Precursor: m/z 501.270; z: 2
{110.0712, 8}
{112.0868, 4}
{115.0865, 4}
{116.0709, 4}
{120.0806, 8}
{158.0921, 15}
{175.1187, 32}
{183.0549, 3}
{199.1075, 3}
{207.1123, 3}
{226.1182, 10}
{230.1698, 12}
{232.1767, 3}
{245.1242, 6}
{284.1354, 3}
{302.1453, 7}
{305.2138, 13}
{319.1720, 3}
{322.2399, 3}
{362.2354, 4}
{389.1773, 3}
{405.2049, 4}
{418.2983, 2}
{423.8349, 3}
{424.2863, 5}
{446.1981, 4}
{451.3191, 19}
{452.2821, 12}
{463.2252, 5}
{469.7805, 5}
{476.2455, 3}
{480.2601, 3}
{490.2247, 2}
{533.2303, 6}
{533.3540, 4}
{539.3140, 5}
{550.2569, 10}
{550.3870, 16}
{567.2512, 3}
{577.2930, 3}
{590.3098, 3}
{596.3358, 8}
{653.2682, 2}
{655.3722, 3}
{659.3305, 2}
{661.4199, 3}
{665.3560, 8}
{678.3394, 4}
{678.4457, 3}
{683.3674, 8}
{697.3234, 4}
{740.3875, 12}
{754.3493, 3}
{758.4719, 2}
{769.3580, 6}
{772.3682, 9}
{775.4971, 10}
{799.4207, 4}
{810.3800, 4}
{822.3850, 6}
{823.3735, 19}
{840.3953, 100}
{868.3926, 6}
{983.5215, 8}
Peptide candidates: {"(+304.21)-FSGSGSR": "99%"}
Explained intensity: 35%
Bond coverage: 6 of 6
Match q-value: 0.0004
Neutral mass: 1000.525 Da
Peak labels: 175.1187 (y1+) | 158.0921 (y1-NH3+) | 305.2138 (tag ion) | 740.3875 (b5+) | 452.2821 (b1+) | 550.2569 (y6+) | 120.0806 (imm. F) | 683.3674 (b4+) | 596.3358 (b3+) | 665.3560 (b4-H2O+) | 302.1453 (y3-NH3+) | 245.1242 (y2-NH3+) | 533.2303 (y6-NH3+) | 539.3140 (b2+) | 463.2252 (y5+) | 424.2863 (a1+) | 446.1981 (y5-NH3+) | 112.0868 (imm. R-NH3) | 655.3722 (a4+) | 389.1773 (y4-NH3+) | 319.1720 (y3+)

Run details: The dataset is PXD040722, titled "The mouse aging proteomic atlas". Species: Mus musculus. Conditions of this sample: strain: C57BL/6J; genotype: wild type; mixed in run: ages 6, 15, 24 and 30 months. The proteins had been digested by trypsin. Note that the instrument was Orbitrap Fusion Lumos.